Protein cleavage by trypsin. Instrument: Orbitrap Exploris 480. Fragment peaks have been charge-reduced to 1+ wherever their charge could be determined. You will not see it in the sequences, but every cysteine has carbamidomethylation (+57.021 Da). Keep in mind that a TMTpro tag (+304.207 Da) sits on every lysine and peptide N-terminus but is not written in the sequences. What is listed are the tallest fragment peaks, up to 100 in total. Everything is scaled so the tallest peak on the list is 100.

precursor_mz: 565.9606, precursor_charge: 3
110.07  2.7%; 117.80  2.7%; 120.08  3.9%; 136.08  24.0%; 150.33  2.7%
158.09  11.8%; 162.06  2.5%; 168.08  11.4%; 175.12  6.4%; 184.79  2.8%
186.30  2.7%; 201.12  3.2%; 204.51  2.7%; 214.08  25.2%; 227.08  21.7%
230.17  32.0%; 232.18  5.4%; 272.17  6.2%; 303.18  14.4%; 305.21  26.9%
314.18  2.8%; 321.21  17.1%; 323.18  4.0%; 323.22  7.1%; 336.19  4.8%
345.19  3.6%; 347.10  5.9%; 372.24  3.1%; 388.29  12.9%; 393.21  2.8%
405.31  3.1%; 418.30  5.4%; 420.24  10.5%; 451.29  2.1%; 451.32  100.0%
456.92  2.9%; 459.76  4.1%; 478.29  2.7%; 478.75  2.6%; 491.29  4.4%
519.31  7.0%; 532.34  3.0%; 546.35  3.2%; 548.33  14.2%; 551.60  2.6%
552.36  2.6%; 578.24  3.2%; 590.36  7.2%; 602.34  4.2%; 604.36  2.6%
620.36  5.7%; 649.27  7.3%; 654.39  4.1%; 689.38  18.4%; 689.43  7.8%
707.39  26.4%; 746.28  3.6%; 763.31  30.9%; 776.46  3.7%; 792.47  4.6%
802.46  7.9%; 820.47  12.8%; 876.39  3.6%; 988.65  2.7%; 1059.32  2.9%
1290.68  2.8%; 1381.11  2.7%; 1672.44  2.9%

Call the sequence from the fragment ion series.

With a charge of 3+, the precursor at m/z 565.9606 amounts to 1694.860 Da as a neutral molecule.

y series, C-terminal residue first, counted from water plus a proton (19.018):
y1 175.12: +156.10 = R
y 303.18: +128.06 = a mass that would fit Q, or A + G
y 578.24: +275.06 = a mass that would fit C(+57.02) + D
y 649.27: +71.03 = A
y 763.31: +114.04 = N
y 876.39: +113.08 = L/I
From the last y ion to the whole peptide (MH+): 819.48 = an unresolved gap

The b ladder begins at 1.007 (a proton) and is read from the N-terminus:
b1 420.24: +419.23 = D with the terminal +304.21
b2 519.31: +99.07 = V
b3 620.36: +101.05 = T
b4 707.39: +87.03 = S
b5 820.47: +113.08 = L/I

These singly charged ions give only part of the sequence: DVTSLLNA[gap 275.06][gap 128.06]R. L = Leu or Ile.

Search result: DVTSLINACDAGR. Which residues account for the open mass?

C(cam)D accounts for the 275.06 gap (calc. 275.058).
AG accounts for the 128.06 gap (calc. 128.059).
Calculated mass 1694.858 Da; observed 1694.860 Da.

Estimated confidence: 99%
Marked peaks: [(175.12, "y1"), (303.18, "y3"), (578.24, "y5"), (649.27, "y6"), (763.31, "y7"), (876.39, "y8"), (420.24, "b1"), (519.31, "b2"), (620.36, "b3"), (707.39, "b4"), (820.47, "b5"), (158.09, "y1-NH3"), (746.28, "y7-NH3"), (602.34, "b3-H2O"), (689.38, "b4-H2O"), (802.46, "b5-H2O"), (792.47, "a5"), (347.10, "int ACD"), (305.21, "cleaved tag")]